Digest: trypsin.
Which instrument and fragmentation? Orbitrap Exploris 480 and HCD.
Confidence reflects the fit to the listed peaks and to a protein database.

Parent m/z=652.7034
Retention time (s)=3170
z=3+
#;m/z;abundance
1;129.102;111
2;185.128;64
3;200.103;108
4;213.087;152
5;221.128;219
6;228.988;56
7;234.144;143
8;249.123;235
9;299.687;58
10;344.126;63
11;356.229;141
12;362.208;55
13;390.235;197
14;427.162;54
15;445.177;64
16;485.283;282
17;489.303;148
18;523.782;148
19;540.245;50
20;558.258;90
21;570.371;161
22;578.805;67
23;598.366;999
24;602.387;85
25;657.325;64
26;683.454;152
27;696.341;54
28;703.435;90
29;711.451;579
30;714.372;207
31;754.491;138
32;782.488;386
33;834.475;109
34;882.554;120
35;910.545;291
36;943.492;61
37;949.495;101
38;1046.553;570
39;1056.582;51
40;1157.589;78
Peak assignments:
- y2 +SK, 234.144
- y4 +GV, 390.235
- y5 +V, 489.303
- y6 +L, 602.387
- y7 +T, 703.435
- y8 +M, 834.475
- y9 +D, 949.495
- y10 +P, 1046.553
- y10 2+, 523.782
- b5, 485.283
- b6 +I, 598.366
- b6 2+, 299.687
- b7 +L, 711.451
- b7 2+, 356.229
- b8 +A, 782.488
- b9 +Q, 910.545
- y1-H2O, 129.102
- y11-NH3, 1157.589
- y11-H2O 2+, 578.805
- a6, 570.371
- a7, 683.454
- a8, 754.491
- a9, 882.554
- internal AI, 185.128
- internal AQ, 200.103
- internal PD, 213.087
- internal PDM, 344.126
- internal PDMT, 445.177
- internal PDMTL, 558.258
- internal PDMTLV, 657.325
Assignment: RVASAILAQPDMTLVGVSK
Conf.: very strong, 99%
Modified residues: none
Mass error: +0.5 ppm
Share of listed intensity explained: 85%
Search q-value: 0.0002
Observed mass: 1955.088 Da
Residues the ladder does not order: R1-A5, G16-V17, S18-K19